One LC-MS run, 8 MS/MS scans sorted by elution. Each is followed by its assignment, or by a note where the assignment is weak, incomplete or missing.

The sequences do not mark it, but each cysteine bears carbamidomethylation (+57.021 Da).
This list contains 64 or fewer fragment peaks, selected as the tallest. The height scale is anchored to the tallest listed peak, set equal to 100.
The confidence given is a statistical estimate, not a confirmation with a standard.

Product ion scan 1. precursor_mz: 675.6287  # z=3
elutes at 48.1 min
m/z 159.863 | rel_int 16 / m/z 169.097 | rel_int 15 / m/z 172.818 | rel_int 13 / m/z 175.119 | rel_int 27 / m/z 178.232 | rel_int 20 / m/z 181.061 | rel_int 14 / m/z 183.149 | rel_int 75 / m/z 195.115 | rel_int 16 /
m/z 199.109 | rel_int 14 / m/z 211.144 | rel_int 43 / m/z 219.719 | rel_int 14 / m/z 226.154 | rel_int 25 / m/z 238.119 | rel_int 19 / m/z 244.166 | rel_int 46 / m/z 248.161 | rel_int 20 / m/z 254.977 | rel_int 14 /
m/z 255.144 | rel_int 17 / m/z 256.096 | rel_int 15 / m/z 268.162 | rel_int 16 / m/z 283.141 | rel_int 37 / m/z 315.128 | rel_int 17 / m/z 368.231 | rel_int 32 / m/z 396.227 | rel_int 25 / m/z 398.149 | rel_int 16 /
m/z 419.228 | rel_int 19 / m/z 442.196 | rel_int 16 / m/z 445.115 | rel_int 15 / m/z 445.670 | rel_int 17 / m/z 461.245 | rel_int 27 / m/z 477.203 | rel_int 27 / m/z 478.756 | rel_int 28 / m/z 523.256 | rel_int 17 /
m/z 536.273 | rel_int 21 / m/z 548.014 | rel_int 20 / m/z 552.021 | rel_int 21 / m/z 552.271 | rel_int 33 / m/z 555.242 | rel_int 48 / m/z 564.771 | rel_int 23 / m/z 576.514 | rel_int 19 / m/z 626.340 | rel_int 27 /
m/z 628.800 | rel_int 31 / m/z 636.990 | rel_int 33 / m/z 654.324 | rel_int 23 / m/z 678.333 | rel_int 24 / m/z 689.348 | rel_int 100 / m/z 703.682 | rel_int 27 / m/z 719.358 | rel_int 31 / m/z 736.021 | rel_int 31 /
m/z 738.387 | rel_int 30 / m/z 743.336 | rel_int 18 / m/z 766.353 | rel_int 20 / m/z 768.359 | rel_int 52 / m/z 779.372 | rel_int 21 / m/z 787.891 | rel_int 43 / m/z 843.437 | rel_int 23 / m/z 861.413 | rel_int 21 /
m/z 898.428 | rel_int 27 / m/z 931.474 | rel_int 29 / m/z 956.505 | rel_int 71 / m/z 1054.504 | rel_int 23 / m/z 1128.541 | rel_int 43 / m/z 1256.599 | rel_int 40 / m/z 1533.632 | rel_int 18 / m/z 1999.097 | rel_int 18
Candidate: ADSLDAPCAS(ph)PGLPTQDTK with an M+1 precursor
Reliability: medium
Assignments:
- y2, 248.16
- b3-18, 256.10
- internal PTQD, 442.20
- y9^2+, 478.76
- b6-18, 555.24
- y12-98^2+, 628.80
- y6, 689.35
- y9, 956.51
- y12-98, 1256.60
- b15, 1533.63

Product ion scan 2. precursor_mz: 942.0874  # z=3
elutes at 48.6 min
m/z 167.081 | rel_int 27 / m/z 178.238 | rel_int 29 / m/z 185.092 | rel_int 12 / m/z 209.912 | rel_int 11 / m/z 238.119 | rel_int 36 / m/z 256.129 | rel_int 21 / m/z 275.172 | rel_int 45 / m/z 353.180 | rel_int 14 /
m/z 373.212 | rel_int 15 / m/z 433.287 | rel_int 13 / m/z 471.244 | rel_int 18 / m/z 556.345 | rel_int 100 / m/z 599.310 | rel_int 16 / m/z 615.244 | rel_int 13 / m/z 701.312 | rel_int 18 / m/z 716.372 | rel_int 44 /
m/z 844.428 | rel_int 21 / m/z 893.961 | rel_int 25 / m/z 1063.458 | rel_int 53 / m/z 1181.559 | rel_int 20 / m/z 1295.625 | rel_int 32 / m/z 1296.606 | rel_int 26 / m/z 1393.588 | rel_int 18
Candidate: SPSVSSSSSGAEPSALGGGGGS(ph)PGACPALGAK
Reliability: fairly high
Share of listed intensity explained: 76%
Cleavages seen: 8 of 31
Organism: Mus musculus
Assignments:
- b2-18, 167.08
- b2, 185.09
- internal PSA-18, 238.12
- internal PSA, 256.13
- y3, 275.17
- b4-18, 353.18
- y10^2+, 471.24
- y6, 556.35
- b8-18, 701.31
- y7, 716.37
- y9, 844.43
- b12, 1063.46
- y14-98, 1181.56
- y16-98, 1295.63
- y16, 1393.59

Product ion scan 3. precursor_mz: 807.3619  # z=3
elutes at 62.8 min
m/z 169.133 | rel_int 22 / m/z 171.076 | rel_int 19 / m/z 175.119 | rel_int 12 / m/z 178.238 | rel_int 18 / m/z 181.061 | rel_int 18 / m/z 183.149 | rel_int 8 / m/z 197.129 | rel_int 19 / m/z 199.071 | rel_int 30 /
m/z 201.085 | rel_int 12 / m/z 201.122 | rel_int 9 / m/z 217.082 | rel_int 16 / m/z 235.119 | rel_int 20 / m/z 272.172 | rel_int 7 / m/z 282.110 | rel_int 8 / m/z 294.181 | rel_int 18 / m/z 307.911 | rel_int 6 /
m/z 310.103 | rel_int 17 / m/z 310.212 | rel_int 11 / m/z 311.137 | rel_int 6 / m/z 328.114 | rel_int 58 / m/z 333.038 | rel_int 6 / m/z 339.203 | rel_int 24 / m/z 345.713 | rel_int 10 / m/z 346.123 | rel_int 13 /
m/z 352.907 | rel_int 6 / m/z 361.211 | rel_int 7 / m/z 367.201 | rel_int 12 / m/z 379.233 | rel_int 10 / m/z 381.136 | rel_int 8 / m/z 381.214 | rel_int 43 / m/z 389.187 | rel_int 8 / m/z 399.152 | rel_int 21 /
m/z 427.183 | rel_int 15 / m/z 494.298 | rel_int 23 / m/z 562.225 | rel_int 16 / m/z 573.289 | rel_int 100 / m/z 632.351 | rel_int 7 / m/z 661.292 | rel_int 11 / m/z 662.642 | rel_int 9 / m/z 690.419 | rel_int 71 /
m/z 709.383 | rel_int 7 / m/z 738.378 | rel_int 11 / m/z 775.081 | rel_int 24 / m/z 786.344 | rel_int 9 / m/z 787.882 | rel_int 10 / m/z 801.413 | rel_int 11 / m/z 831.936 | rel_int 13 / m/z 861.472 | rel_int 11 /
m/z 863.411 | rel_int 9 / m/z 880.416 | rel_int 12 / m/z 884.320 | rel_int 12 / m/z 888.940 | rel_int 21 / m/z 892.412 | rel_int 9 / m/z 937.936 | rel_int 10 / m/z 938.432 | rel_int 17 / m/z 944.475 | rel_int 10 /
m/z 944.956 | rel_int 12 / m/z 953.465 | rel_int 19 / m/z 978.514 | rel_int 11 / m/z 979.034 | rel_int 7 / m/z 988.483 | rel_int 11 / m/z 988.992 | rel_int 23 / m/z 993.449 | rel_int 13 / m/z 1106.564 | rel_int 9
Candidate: ESEAQDSVS(ph)RGSDDSVPVISFK with an M+1 precursor
Reliability: very low
Also possible: ESEAQDSVSRGS(ph)DDSVPVISFK with an M+1 precursor - very low; ESEAQDSVSRGSDDS(ph)VPVISFK with an M+1 precursor - very low
Organism: Mus musculus
Assignments (best match):
- b2-18, 199.07
- b2, 217.08
- y2, 294.18
- internal PVI, 310.21
- b3-18, 328.11
- y6^2+, 345.71
- b3, 346.12
- y3, 381.21
- b4-18, 399.15
- y4, 494.30
- y6, 690.42
- y14-98^2+, 738.38
- y16^2+, 880.42
- y17-98^2+, 888.94
- y17^2+, 937.94
- y17^2+ 13C, 938.43
- y19-98^2+, 988.48
- y19-98^2+ 13C, 988.99
- y18-17^2+, 993.45
- y10, 1106.56

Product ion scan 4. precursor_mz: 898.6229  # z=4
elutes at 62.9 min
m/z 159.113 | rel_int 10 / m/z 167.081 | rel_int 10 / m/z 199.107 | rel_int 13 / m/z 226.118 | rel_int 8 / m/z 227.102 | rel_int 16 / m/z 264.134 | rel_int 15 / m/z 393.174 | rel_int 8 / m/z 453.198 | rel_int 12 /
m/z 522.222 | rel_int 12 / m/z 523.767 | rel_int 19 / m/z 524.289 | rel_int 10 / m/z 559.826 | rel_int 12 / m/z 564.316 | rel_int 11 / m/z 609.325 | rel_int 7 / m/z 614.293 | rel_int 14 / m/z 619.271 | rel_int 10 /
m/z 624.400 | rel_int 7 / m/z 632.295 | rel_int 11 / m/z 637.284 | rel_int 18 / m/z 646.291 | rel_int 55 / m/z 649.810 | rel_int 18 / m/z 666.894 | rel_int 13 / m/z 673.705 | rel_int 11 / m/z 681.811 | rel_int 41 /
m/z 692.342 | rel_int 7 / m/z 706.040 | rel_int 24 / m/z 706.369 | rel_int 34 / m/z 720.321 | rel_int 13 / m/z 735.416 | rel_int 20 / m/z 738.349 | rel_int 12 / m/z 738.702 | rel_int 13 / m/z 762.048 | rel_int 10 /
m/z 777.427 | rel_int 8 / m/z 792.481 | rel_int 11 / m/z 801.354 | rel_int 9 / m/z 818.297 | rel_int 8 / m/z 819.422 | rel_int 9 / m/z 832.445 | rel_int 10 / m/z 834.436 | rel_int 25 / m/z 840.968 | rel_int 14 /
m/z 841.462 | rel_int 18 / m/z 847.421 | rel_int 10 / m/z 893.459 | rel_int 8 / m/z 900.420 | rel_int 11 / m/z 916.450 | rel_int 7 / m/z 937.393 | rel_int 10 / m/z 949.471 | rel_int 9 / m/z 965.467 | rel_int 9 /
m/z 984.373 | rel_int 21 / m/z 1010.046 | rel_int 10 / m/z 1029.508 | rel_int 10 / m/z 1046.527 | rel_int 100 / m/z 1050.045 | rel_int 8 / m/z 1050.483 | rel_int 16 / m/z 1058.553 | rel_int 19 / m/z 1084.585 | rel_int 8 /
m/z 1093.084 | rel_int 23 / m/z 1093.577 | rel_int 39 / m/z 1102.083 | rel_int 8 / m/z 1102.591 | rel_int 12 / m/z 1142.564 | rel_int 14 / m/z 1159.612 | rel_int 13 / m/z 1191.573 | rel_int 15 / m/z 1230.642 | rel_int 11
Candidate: GPSSQEDESGGLEDS(ph)PDRGACSTPEMPQFESVK with an M+1 precursor
Reliability: very low
Also possible: GPSSQEDESGGLEDSPDRGACST(ph)PEMPQFESVK with an M+1 precursor - very low; GPSS(ph)QEDESGGLEDSPDRGACSTPEMPQFESVK with an M+1 precursor - very low; GPS(ph)SQEDESGGLEDSPDRGACSTPEMPQFESVK with an M+1 precursor - very low
Assignments (best match):
- y5, 609.33
- y12-17^2+, 681.81
- y7, 834.44
- y8, 965.47
- y10, 1191.57

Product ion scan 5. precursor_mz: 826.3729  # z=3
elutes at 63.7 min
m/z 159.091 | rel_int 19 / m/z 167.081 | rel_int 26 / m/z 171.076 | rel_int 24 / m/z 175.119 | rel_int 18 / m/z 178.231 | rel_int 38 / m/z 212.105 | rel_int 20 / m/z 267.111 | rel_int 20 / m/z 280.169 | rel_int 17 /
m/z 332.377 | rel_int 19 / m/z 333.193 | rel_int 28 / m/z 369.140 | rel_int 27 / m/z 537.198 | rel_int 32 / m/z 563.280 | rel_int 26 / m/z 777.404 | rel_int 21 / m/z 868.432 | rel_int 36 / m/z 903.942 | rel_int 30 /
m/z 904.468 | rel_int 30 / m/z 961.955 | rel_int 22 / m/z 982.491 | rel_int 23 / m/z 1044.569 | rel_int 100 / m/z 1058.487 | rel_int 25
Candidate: QSS(ph)TADAPEAQHEPGITITEWK with an M+1 precursor
Reliability: very low
Also possible: QS(ph)STADAPEAQHEPGITITEWK with an M+1 precursor - very low; QSST(ph)ADAPEAQHEPGITITEWK with an M+1 precursor - very low
Organism: Mus musculus
Assignments (best match):
- imm W, 159.09
- y2, 333.19
- y4, 563.28
- y6, 777.40
- y15^2+, 868.43
- y16^2+, 903.94
- y9, 1044.57

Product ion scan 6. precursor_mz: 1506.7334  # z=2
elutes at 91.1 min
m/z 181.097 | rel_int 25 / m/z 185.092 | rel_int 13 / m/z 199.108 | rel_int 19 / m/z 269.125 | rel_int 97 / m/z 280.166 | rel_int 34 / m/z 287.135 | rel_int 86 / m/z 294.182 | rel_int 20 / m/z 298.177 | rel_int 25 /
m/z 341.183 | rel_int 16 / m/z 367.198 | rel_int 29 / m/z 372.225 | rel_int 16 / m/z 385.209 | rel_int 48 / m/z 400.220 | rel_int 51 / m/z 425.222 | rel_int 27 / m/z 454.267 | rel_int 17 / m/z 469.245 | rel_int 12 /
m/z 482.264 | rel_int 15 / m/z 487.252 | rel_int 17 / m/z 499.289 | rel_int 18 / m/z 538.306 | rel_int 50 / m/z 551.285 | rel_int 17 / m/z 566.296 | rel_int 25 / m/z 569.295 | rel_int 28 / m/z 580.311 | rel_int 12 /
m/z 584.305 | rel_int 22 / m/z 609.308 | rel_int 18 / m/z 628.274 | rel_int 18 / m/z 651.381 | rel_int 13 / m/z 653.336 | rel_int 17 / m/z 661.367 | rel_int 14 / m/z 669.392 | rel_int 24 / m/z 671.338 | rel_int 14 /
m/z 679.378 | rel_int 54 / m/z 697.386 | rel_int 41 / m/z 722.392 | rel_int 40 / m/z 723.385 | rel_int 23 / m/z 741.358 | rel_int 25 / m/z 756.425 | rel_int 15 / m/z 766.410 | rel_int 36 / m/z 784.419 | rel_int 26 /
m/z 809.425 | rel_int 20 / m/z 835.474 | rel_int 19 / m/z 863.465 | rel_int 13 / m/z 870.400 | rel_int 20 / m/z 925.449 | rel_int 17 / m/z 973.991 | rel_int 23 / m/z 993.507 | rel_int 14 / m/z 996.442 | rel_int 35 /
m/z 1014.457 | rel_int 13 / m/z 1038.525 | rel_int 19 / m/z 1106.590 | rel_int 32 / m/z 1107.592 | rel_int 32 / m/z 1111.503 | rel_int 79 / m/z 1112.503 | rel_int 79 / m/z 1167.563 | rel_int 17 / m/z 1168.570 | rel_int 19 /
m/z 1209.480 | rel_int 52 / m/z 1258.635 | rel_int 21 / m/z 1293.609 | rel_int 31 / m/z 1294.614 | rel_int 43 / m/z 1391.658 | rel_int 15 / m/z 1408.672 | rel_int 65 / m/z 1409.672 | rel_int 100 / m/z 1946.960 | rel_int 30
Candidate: GTQLPTVSPSPPVMIPTVPHT(ph)EYIEGSP with an M+1 precursor
Reliability: low
Also possible: GTQLPTVSPSPPVMIPTVPHTEYIEGS(ph)P with an M+1 precursor - low
Organism: Mus musculus
Assignments (best match):
- y2-18, 185.09
- b3-18, 269.13
- internal PTV-18, 280.17
- b3, 287.14
- internal PPV, 294.18
- internal PTV, 298.18
- a4, 372.23
- internal PTVS, 385.21
- b4, 400.22
- internal PPVM, 425.22
- internal PPVMI, 538.31
- internal PTVSPS, 569.30
- b6-18, 580.31
- internal PSPPVM, 609.31
- a7, 669.39
- b7-18, 679.38
- b7, 697.39
- a8, 756.43
- b8-18, 766.41
- b8, 784.42
- b9-18, 863.47
- y9-98, 1014.46
- y10-98, 1111.50
- y10-98 13C, 1112.50
- y10, 1209.48
- y13-98, 1408.67
- y13-98 13C, 1409.67

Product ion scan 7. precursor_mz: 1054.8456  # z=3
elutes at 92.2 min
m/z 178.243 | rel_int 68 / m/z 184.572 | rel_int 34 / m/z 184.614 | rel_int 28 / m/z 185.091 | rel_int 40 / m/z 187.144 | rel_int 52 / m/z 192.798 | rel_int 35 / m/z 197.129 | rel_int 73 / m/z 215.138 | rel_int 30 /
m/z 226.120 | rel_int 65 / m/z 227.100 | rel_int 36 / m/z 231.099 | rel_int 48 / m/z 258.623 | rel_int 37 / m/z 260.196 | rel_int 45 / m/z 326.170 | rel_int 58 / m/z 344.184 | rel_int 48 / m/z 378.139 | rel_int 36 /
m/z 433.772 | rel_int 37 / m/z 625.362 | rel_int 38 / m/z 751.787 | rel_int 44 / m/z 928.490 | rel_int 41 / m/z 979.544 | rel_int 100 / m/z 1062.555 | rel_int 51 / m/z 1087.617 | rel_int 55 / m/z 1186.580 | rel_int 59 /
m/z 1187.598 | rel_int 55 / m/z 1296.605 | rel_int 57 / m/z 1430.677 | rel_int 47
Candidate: ITELDKDLEEVTMQLQDT(ph)PEKTTYIK with an M+1 precursor
Reliability: medium
Also possible: ITELDKDLEEVT(ph)MQLQDTPEKTTYIK with an M+1 precursor - very low
Organism: Mus musculus
Assignments (best match):
- a2, 187.14
- b2-18, 197.13
- b2, 215.14
- internal PE, 227.10
- y2, 260.20
- b3-18, 326.17
- b3, 344.18
- b8, 928.49
- y8, 979.54
- b10, 1186.58

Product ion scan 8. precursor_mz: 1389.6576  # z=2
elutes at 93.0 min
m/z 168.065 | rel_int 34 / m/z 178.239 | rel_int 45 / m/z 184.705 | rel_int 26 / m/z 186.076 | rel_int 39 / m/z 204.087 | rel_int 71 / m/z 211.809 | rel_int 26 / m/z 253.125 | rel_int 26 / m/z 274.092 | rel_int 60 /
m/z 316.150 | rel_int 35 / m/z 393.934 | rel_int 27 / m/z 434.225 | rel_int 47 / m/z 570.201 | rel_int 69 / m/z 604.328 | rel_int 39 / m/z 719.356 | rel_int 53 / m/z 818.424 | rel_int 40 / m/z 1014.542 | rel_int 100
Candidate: SLEPCDNTPIIDNIT(ph)PVVDGISAEK with an M+1 precursor
Reliability: low
Also possible: S(ph)LEPCDNTPIIDNITPVVDGISAEK with an M+1 precursor - very low; SLEPCDNT(ph)PIIDNITPVVDGISAEK with an M+1 precursor - very low
Assignments (best match):
- y4, 434.23
- y6, 604.33
- y7, 719.36
- y8, 818.42
- y10, 1014.54

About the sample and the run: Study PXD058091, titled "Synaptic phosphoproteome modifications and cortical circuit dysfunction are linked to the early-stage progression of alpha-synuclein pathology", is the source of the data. Material from Mus musculus was analysed. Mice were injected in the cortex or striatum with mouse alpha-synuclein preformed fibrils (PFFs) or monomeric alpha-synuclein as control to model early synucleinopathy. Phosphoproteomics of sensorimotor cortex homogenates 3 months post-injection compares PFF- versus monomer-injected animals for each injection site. Proteolysis: trypsin. The mass spectrometer used was Orbitrap Fusion Lumos, with HCD as the fragmentation method.